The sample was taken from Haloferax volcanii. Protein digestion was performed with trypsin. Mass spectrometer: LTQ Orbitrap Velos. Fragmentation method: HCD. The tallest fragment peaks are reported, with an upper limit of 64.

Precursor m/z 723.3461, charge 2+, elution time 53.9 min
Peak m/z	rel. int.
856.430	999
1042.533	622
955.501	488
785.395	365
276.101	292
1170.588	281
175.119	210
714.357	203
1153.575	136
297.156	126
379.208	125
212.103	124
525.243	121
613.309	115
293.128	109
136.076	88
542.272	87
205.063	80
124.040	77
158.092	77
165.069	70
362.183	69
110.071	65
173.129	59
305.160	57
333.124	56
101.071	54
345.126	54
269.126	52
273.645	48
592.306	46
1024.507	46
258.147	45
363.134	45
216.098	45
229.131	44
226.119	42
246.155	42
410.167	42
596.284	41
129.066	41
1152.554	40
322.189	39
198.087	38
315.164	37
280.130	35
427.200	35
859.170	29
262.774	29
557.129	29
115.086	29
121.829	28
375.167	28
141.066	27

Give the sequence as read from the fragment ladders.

Precursor record: m/z 723.3461 | charge 2+ | neutral mass 1444.678 Da.

The y-ion series, read from the C-terminus, with a start of 19.018 (water plus a proton):
y1 175.119: +156.101 = R
y2 322.189: +147.070 = F
y3 379.208: +57.019 = G
y4 542.272: +163.064 = Y
y5 613.309: +71.037 = A
y6 714.357: +101.048 = T
y7 785.395: +71.038 = A
y8 856.430: +71.035 = A
y9 955.501: +99.071 = V
y10 1042.533: +87.032 = S
y11 1170.588: +128.055 = Q
Spacing between the final y ion and MH+: 275.10 = maybe M(+15.99) + Q; order not shown

From a start of one proton (1.007), the b ions read from the N-terminal end:
b? 129.066: +128.059 = maybe Q, or A + G; order not shown
b? 276.101: +147.035 = M(+15.99)

Partial sequence: <128.059>M[+15.9949]QSVAATAYGFR.

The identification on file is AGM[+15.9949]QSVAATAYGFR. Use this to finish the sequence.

AG weighs 128.059, for the gap of 128.059.
Its calculated mass is 1444.677 Da, and the precursor gives 1444.678.

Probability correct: 99%
Interpreted peaks: 101.071 -> a2, 129.066 -> b2, 136.076 -> immonium Y, 158.092 -> y1-NH3, 175.119 -> y1, 198.087 -> int QS-H2O, 205.063 -> int GM[+15.9949], 212.103 -> b3-CH4SO, 216.098 -> int QS, 258.147 -> int SVA, 276.101 -> b3, 297.156 -> int QSV-H2O, 305.160 -> y2-NH3, 315.164 -> int QSV, 322.189 -> y2, 333.124 -> int GM[+15.9949]Q, 362.183 -> y3-NH3, 363.134 -> int M[+15.9949]QS, 379.208 -> y3, 525.243 -> y4-NH3, 542.272 -> y4, 596.284 -> y5-NH3, 613.309 -> y5, 714.357 -> y6, 785.395 -> y7, 856.430 -> y8, 955.501 -> y9, 1042.533 -> y10, 1170.588 -> y11